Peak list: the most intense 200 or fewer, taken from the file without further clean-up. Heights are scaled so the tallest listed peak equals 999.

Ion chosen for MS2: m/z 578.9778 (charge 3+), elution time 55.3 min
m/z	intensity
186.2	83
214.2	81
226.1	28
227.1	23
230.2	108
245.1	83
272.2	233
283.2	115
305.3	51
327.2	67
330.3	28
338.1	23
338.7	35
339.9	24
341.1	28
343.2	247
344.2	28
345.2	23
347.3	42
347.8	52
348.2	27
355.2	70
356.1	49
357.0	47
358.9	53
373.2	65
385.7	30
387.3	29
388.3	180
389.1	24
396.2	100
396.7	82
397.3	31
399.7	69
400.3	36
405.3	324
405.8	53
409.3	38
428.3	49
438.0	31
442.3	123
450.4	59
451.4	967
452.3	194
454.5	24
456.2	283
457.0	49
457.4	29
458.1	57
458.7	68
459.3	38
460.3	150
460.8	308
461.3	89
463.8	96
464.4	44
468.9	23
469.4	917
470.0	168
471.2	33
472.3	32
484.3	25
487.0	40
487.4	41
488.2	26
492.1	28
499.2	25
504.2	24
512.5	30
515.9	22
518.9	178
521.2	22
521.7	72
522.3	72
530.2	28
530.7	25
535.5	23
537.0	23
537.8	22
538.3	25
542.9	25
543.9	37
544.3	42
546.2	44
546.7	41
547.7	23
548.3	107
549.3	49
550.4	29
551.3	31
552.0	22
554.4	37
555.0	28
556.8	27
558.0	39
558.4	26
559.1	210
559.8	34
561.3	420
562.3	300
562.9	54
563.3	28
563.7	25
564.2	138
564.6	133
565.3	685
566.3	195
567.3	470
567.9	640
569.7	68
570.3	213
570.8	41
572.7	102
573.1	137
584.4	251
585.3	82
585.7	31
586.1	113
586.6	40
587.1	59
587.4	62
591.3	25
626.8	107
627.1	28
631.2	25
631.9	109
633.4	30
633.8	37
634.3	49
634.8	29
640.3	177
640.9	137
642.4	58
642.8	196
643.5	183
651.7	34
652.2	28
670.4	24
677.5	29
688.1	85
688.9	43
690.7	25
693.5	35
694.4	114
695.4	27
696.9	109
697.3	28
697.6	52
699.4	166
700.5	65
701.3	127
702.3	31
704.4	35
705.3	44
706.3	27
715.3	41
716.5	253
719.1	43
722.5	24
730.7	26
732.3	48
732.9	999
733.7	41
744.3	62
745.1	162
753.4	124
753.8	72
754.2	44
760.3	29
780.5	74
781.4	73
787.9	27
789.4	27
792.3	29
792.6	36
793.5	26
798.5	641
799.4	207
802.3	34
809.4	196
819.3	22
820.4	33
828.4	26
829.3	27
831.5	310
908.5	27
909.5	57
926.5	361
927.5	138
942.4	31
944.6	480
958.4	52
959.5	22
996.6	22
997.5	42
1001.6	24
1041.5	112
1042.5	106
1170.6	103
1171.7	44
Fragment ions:
451.4,y1 +K[+304.2071]
565.3,y2 +N
283.2,y2²⁺
694.4,y3 +E
809.4,y4 +D
405.3,y4²⁺
469.4,y5²⁺ +Q
518.9,y6²⁺ +V
640.3,y8²⁺ +QD
696.9,y9²⁺ +L
753.4,y10²⁺ +L
230.2,b2 +TQ
343.2,b3 +L
456.2,b4 +L
584.4,b5 +Q
699.4,b6 +D
798.5,b7 +V
926.5,b8 +Q
463.8,b8²⁺
1041.5,b9 +D
1170.6,b10 +E
586.1,b10²⁺
642.8,b11²⁺ +N
548.3,y2-NH3
567.3,b5-NH3 or y7-H2O²⁺
573.1,p-H2O³⁺
452.3,y1 M+1
549.3,y2-NH3 M+1
585.3,b5 M+1
695.4,y3 M+1
700.5,b6 M+1
799.4,b7 M+1
927.5,b8 M+1
1171.7,b10 M+1
Proposed peptide: TQLLQDVQDENK[+304.2071]
Est. probability: 0.99
Calculated monoisotopic mass: 1733.9120 Da
Error: -0.3 ppm
Share of listed intensity explained: 40%
From protein: Kinectin (KTN1, Q86UP2)
Organism: Homo sapiens
Precursor neutral mass: 1733.912 Da

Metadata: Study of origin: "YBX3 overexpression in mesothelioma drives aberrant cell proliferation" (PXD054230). The specimen is from Homo sapiens. The sample: material: cultured cells; mixed conditions: mesothelioma patient-derived cell lines 7T, 8T, 13T and healthy primary control cells. The proteins underwent trypsin digestion. Instrument used: Orbitrap Fusion Lumos. Fragmentation used: CID. MS2 resolution: low (0.5 m/z tolerance).